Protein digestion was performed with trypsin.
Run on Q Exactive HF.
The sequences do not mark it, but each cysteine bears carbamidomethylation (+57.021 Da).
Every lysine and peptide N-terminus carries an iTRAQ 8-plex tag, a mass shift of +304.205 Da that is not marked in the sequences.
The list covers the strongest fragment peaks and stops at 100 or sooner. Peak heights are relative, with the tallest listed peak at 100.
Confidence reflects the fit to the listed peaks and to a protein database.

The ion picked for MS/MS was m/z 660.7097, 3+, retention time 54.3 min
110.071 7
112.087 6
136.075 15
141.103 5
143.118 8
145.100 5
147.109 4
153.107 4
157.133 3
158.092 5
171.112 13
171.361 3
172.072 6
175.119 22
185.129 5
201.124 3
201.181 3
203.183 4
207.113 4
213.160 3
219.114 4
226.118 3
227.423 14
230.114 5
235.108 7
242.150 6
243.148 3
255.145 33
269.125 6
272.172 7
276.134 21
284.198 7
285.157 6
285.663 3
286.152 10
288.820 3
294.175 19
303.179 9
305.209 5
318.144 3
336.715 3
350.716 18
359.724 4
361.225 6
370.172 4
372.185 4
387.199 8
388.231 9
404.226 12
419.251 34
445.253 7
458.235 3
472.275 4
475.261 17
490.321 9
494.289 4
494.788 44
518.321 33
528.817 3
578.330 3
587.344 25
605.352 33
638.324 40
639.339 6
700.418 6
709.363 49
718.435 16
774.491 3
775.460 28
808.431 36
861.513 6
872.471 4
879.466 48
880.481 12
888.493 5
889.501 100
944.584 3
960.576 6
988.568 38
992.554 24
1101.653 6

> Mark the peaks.
| m/z | ion |
|---|---|
| 112.087 | R-NH3 immonium |
| 136.075 | Y immonium |
| 143.118 | int. LG-CO |
| 157.133 | int. LA-CO |
| 158.092 | y1-NH3 |
| 171.112 | int. LG |
| 172.072 | int. GN |
| 175.119 | y1 |
| 185.129 | int. LA |
| 201.124 | int. SL |
| 207.113 | int. AY-CO |
| 213.160 | int. VL |
| 230.114 | int. TQ |
| 235.108 | int. AY |
| 242.150 | int. AVA |
| 284.198 | int. VLA |
| 285.157 | int. LGN |
| 286.152 | y2-NH3 |
| 303.179 | y2 |
| 305.209 | tag ion |
| 372.185 | int. SLGN |
| 387.199 | y3-NH3 |
| 404.226 | y3 |
| 419.251 | b1 |
| 458.235 | y4-NH3 |
| 475.261 | y4 |
| 490.321 | a2 |
| 518.321 | b2 |
| 587.344 | b3-H2O |
| 605.352 | b3 |
| 638.324 | y5 |
| 700.418 | b4-H2O |
| 709.363 | y6 |
| 718.435 | b4 |
| 775.460 | b5 |
| 808.431 | y7 |
| 861.513 | a6 |
| 872.471 | b6-NH3 |
| 879.466 | y8 |
| 889.501 | b6 |
| 960.576 | a7 |
| 988.568 | b7 |
| 992.554 | y9 |
| 1101.653 | b8 |

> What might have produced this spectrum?
  NVSLGNVLAVAYATQR | 0.99

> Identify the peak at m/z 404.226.
The signal at m/z 404.226 is annotated y3: the last 3 residues (TQR), charge 1+.

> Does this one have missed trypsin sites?
There are none.

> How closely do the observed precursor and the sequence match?
The error is -1.7 ppm, given a calculated m/z of 660.7108.